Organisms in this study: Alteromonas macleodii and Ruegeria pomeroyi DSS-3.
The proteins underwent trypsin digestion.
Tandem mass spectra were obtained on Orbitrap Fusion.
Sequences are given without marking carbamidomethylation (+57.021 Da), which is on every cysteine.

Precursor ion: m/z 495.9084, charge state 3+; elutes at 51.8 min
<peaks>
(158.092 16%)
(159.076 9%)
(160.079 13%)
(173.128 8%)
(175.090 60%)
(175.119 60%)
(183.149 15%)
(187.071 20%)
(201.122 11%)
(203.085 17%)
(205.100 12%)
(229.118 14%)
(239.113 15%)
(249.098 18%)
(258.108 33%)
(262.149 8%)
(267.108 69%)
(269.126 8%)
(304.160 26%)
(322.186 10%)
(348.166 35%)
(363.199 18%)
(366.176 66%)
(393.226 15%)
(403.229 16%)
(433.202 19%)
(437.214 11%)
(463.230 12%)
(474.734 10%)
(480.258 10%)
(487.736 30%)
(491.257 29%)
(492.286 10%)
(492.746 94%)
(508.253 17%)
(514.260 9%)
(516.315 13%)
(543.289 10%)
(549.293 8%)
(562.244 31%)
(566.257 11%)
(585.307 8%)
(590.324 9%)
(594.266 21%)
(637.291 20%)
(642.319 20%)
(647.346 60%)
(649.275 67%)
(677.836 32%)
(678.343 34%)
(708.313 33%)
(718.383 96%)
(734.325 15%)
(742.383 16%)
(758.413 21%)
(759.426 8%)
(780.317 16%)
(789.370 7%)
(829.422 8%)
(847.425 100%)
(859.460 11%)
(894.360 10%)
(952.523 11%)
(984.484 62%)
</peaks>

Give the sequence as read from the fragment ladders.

With m/z 495.9084 and charge 3+, the precursor has a neutral mass of 1484.703 Da.

Starting from water plus a proton (19.018), the y series reads from the C-terminus:
y1 175.119: +156.101 = R
y2 262.149: +87.030 = S
y3 363.199: +101.050 = T
y4 491.257: +128.058 = Q
y5 590.324: +99.067 = V
y6 647.346: +57.022 = G
y7 718.383: +71.037 = A
y8 847.425: +129.042 = E
y9 984.484: +137.059 = H
Difference between MH+ and the last y ion: 501.23 = an unresolved gap

From these steps alone: (501.23 Da)HEAGVQTSR.

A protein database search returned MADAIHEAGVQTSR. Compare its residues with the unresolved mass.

- MADAI: calculated 501.226, observed 501.23
The whole peptide comes to 1484.704 Da, against 1484.703 measured.

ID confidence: secure, 99%
Matched peaks:
- 158.092: y1-NH3
- 159.076: internal-AD-CO
- 175.090: a2
- 175.119: y1
- 187.071: internal-AD
- 203.085: b2
- 258.108: internal-ADA
- 262.149: y2
- 322.186: internal-AIH
- 363.199: y3
- 437.214: internal-DAIH
- 491.257: y4
- 492.746: y9^2
- 549.293: y10^2
- 590.324: y5
- 642.319: y12^2
- 647.346: y6
- 677.836: y13^2
- 678.343: y13^2 isotope
- 718.383: y7
- 829.422: y8-H2O
- 847.425: y8
- 984.484: y9
Further peaks fit a co-eluting peptide: HEVPMNMSEEER, charge 3, m/z 496.55; its peaks: b2 267.108, y2 304.160, b3 366.176, y3 433.202, b4 463.230, y4 562.244, b5 594.266, y5 649.275, b6 708.313, y6 780.317, y7 894.360